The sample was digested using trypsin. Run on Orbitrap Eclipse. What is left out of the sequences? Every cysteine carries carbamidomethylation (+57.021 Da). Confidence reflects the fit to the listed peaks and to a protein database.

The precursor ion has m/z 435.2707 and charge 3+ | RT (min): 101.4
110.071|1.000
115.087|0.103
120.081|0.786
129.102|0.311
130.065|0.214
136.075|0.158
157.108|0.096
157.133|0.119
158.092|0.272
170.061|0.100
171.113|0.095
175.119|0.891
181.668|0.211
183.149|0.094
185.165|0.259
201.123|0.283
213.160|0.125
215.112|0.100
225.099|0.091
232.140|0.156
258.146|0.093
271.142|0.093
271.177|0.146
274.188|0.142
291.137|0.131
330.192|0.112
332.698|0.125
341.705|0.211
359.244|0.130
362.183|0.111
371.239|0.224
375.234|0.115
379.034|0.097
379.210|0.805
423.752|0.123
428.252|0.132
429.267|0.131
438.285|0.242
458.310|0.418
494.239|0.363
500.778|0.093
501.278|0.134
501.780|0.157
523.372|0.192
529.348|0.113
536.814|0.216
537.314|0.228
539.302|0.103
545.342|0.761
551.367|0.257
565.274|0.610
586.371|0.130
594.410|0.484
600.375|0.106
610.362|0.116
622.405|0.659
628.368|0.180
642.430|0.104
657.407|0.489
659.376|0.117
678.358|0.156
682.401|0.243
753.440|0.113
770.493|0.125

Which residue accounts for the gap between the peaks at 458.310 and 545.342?
Subtraction gives 87.032, which matches the residue mass of serine (S) (87.032).

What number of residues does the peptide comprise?
The peptide is 12 residues long.

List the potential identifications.
RPALLAHSVAIR
Chance of being right: 99%

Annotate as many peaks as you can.
110.071 -> imm(H); 157.108 -> y1-H2O; 158.092 -> y1-NH3; 175.119 -> y1; 258.146 -> SVA internal; 271.177 -> y2-NH3; 332.698 -> y6-H2O++; 341.705 -> y6++; 359.244 -> y3; 423.752 -> b8++; 429.267 -> prec-H2O+++; 438.285 -> b4; 458.310 -> y4; 523.372 -> a5; 545.342 -> y5; 551.367 -> b5; 594.410 -> a6; 622.405 -> b6; 682.401 -> y6; 753.440 -> y7

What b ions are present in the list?
b4, b5, b6 and b8.